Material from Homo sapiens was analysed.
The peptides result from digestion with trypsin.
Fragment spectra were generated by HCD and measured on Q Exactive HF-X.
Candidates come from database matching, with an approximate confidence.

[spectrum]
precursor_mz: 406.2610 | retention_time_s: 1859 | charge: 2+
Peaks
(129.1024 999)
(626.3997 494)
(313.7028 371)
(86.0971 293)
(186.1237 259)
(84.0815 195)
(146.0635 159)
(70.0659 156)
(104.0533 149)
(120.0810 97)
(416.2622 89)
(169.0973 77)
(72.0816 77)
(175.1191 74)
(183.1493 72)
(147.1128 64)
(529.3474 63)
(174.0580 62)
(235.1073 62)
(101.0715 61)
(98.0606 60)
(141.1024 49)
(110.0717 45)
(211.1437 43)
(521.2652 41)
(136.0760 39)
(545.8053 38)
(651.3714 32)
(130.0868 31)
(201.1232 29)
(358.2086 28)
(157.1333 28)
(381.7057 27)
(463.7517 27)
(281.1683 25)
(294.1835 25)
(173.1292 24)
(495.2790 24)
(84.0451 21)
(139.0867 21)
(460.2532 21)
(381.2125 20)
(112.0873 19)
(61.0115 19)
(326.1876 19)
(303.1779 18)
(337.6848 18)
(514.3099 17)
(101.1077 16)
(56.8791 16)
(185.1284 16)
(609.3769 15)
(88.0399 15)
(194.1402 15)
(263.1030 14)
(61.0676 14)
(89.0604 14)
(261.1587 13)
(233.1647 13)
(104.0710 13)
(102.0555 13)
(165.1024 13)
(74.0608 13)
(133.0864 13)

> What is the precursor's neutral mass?
The calculation (m/z − 1.00728) × 2 returns 810.507 Da.

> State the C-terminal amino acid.
R, arginine.

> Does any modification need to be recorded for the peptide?
No, none.

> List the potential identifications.
KGPIQLR [fairly confident, 85%] or other [doubtful, 15%]

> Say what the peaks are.
imm P 70.0659
imm Q-NH3 84.0451
imm K-NH3 84.0815
imm L/I 86.0971
imm Q 101.0715
a1 101.1077
imm R-NH3 112.0873
b2-NH3 169.0973
y1 175.1191
b2 186.1237
y5²⁺ 313.7028
y3 416.2622
y4 529.3474
y5-NH3 609.3769
y5 626.3997

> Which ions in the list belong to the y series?
y1, y3, y4 and y5.

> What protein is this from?
Retrotransposon Gag-like protein 4 (RTL4, Q6ZR62), residues 254 to 260.

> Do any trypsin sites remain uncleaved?
1, after K1.

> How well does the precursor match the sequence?
Using the theoretical m/z of 406.2611, one obtains an error of -0.2 ppm.